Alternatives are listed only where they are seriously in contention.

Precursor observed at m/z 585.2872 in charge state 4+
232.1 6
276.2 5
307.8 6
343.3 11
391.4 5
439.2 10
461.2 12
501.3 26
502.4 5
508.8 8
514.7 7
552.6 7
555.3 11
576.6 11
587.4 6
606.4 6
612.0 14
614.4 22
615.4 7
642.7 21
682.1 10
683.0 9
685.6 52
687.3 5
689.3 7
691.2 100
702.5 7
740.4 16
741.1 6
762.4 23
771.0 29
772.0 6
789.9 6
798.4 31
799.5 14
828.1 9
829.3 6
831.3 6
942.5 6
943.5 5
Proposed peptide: DRTQIAIC(+57.02)PN(+0.98)NHEVHIYEK
Match confidence: 50%
Other contenders: DRTQIAIC(+57.02)PNN(+0.98)HEVHIYEK, 40%
Fragment annotation, assuming the first:
| m/z | ion |
|---|---|
| 691.2 | y11++ |
| 685.6 | b6 |
| 798.4 | b7 |
| 771.0 | y12++ |
| 501.3 | b4 |
| 614.4 | b5 |
| 642.7 | y10++ or b11++ |
| 799.5 | b7 iso1 |
| 461.2 | y11+++ |
| 343.3 | b6++ |
| 682.1 | y11-H2O++ |
| 439.2 | y3 |
| 689.3 | y5 |
| 615.4 | b5 iso1 |
| 702.5 | b12-H2O++ |
| 307.8 | b5++ |
| 502.4 | b4 iso1 |
| 276.2 | y2 |

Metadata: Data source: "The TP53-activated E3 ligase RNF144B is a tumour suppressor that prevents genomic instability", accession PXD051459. Organism of origin: Mus musculus. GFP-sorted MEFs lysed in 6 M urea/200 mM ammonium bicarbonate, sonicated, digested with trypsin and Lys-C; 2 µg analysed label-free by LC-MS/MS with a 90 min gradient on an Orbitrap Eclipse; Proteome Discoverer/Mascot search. The proteins were cleaved with trypsin. MS2 spectra: HCD, acquired on Orbitrap Eclipse. Low-resolution MS/MS; allow 0.5 m/z on fragment masses.